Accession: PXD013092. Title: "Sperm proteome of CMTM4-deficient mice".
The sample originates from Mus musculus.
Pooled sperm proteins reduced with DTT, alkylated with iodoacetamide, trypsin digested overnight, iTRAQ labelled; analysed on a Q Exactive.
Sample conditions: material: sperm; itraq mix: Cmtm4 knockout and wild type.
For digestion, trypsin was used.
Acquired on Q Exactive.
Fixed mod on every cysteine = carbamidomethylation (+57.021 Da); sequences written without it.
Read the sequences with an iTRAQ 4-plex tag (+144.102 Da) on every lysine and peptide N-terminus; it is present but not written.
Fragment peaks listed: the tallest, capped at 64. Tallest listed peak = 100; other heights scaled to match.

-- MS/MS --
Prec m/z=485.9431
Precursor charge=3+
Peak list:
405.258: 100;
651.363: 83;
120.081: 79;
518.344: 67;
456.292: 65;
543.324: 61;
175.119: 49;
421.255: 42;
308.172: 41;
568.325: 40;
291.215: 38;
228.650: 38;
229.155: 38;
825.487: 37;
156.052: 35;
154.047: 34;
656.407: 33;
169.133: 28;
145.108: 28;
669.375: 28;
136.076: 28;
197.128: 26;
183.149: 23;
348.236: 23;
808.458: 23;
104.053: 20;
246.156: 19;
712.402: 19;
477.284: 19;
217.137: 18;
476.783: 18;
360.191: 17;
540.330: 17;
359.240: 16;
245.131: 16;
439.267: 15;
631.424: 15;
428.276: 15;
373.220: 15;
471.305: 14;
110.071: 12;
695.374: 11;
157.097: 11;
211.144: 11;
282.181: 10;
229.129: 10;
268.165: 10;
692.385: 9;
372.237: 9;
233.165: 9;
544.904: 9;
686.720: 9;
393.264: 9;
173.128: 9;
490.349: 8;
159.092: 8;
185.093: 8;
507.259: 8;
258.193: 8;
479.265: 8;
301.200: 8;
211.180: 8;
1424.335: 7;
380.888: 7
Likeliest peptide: YIFTMLSPLAR
Confidence: 99%
Theoretical neutral mass: 1454.8077 Da | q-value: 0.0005 | From protein: DNA topoisomerase 2-alpha (Top2a, Q01320) | Precursor neutral mass: 1454.807 Da
Identified fragments:
104.053  imm. M
120.081  imm. F
136.076  imm. Y
145.108  intact tag
157.097  internal SP-CO
175.119  y1
183.149  internal PL-CO
185.093  internal SP
211.144  internal PL
217.137  internal ML-CO
228.650  y4++
229.129  y2-NH3
245.131  internal ML
246.156  y2
282.181  internal PLA
308.172  b1
359.240  y3
393.264  a2
421.255  b2
439.267  y4-NH3
456.292  y4
540.330  a3
543.324  y5
568.325  b3
651.363  b4-H2O
656.407  y6
669.375  b4